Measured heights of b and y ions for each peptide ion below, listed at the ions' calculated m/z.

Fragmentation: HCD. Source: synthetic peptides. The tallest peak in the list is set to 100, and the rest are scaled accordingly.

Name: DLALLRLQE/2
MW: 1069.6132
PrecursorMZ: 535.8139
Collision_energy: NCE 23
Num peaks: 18
148.060 18 y1
229.118 81 b2
276.119 9 y2
300.155 96 b3
386.240 6 y6++
389.203 8 y3
413.239 40 b4
421.758 23 y7++
462.287 11 b8++
478.300 2 y8++
526.324 10 b5
545.304 38 y4
658.388 94 y5
682.425 15 b6
771.472 69 y6
795.509 17 b7
842.509 100 y7
923.567 19 b8

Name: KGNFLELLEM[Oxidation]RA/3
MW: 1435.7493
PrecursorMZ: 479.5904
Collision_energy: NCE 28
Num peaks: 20
246.156 4 y2
261.621 2 y4++
280.663 4 b5++
300.167 2 b3
318.163 25 y5++
345.184 7 b6++
374.705 10 y6++
393.191 26 y3
401.727 3 b7++
447.235 33 b4
522.234 100 y4
560.319 25 b5
626.324 1 y10++
635.318 60 y5
674.358 1 b11++
689.362 80 b6
748.402 21 y6
802.446 59 b7
877.445 9 y7
915.530 4 b8

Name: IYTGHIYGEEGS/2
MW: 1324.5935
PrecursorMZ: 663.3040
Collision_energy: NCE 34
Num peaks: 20
106.050 66 y1
163.071 59 y2
277.155 29 b2
292.114 7 y3
378.202 3 b3
435.224 3 b4
478.178 2 y5
572.283 100 b5
582.272 2 b10++
641.241 3 y6
685.367 45 b6
848.430 13 b7
891.384 3 y8
905.452 11 b8
948.406 3 y9
1034.494 24 b9
1049.453 9 y10
1163.537 5 b10
1212.517 5 y11
1220.558 2 b11

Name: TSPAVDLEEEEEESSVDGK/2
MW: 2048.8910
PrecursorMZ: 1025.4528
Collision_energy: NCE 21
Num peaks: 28
204.134 4 y2
319.161 7 y3
357.177 5 b4
418.230 2 y4
456.245 9 b5
505.262 4 y5
571.272 3 b6
592.294 6 y6
684.356 6 b7
721.336 3 y7
813.399 5 b8
850.379 3 y8
931.413 100 y17++
942.441 3 b9
974.929 3 y18++
979.421 4 y9
1071.484 2 b10
1108.464 5 y10
1200.527 2 b11
1237.507 9 y11
1329.569 2 b12
1366.549 9 y12
1458.612 3 b13
1479.633 5 y13
1545.644 2 b14
1594.660 15 y14
1693.729 3 y15
1846.771 2 b17

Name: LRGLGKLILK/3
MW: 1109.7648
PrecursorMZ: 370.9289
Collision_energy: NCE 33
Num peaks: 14
147.113 100 y1
260.197 74 y2
270.192 12 b2
313.211 9 b6++
327.214 15 b3
369.753 53 b7++
373.281 30 y3
426.295 17 b8++
440.298 28 b4
486.365 26 y4
497.319 75 b5
625.414 87 b6
738.498 35 b7
851.583 9 b8

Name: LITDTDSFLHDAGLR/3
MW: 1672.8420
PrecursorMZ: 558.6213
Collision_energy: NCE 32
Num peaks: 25
175.119 11 y1
227.175 34 b2
288.203 1 y2
328.223 3 b3
334.677 13 y6++
345.224 8 y3
391.219 7 y7++
416.262 39 y4
464.754 6 y8++
508.270 27 y9++
531.289 37 y5
565.783 13 y10++
616.307 48 y11++
665.320 4 b12++
668.347 69 y6
673.820 28 y12++
693.830 1 b13++
724.344 100 y13++
780.886 7 y14++
781.432 41 y7
928.500 17 y8
1015.532 16 y9
1130.559 10 y10
1231.607 7 y11
1346.634 2 y12

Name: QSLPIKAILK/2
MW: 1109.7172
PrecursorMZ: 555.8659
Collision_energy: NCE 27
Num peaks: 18
147.113 30 y1
216.098 24 b2
260.197 19 y2
329.182 28 b3
373.281 4 y3
391.779 37 y7++
444.318 8 y4
448.321 16 y8++
482.813 3 b9++
491.837 5 y9++
572.413 11 y5
685.497 6 y6
738.451 2 b7
782.550 100 y7
851.535 7 b8
895.634 20 y8
964.619 8 b9
982.666 8 y9

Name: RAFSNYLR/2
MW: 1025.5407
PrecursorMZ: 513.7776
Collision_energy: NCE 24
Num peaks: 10
175.119 100 y1
228.146 7 b2
288.203 4 y2
370.180 8 b6++
576.289 27 b5
652.341 7 y5
739.352 43 b6
799.410 12 y6
852.436 74 b7
870.447 39 y7

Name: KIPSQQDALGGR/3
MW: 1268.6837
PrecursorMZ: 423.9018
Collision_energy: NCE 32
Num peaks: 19
175.119 15 y1
201.627 4 y4++
232.140 6 y2
242.186 20 b2
277.668 3 b5++
289.162 100 y3
339.239 4 b3
399.211 1 b7++
402.246 74 y4
426.271 4 b4
473.283 56 y5
514.760 6 y10++
554.330 6 b5
588.310 46 y6
716.369 17 y7
797.415 10 b7
844.427 3 y8
868.452 5 b8
931.459 7 y9

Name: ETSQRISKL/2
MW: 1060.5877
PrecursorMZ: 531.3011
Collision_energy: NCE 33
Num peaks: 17
132.102 15 y1
231.098 17 b2
260.197 34 y2
347.229 18 y3
372.740 2 y6++
416.256 21 y7++
460.313 4 y4
465.754 49 b8++
466.780 37 y8++
602.289 23 b5
616.414 16 y5
715.373 22 b6
744.473 18 y6
802.405 50 b7
831.505 100 y7
930.500 25 b8
932.552 14 y8

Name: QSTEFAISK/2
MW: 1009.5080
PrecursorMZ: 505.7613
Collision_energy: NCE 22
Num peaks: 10
147.113 15 y1
216.098 24 b2
234.145 100 y2
347.229 35 y3
398.216 26 y7++
418.266 79 y4
565.334 100 y5
694.377 26 y6
795.425 38 y7
882.457 12 y8

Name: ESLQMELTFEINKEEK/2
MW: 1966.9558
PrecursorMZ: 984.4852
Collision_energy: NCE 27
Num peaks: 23
147.113 21 y1
276.155 19 y2
405.198 13 y3
458.225 17 b4
589.265 8 b5
647.336 35 y5
718.308 23 b6
755.877 13 y12++
760.420 21 y6
819.906 48 y13++
831.392 12 b7
876.448 37 y14++
889.463 35 y7
911.432 12 b15++
919.964 19 y15++
1036.531 63 y8
1137.579 100 y9
1208.550 8 b10
1250.663 58 y10
1379.705 77 y11
1510.746 73 y12
1638.804 8 y13
1692.815 21 b14

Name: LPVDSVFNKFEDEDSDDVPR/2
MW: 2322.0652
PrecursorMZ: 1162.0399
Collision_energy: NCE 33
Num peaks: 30
175.119 16 y1
211.144 24 b2
272.172 46 y2
310.213 5 b3
371.240 100 y3
425.239 21 b4
486.267 50 y4
512.271 21 b5
601.294 6 y5
611.340 17 b6
688.326 75 y6
803.353 22 y7
856.874 6 y14++
872.451 6 b8
906.408 7 y15++
932.396 48 y8
949.924 32 y16++
1000.546 15 b9
1007.437 26 y17++
1047.422 30 y9
1056.971 5 y18++
1105.498 58 y19++
1147.615 6 b10
1176.465 41 y10
1276.657 11 b11
1323.534 88 y11
1391.684 9 b12
1451.629 27 y12
1565.671 27 y13
1712.740 23 y14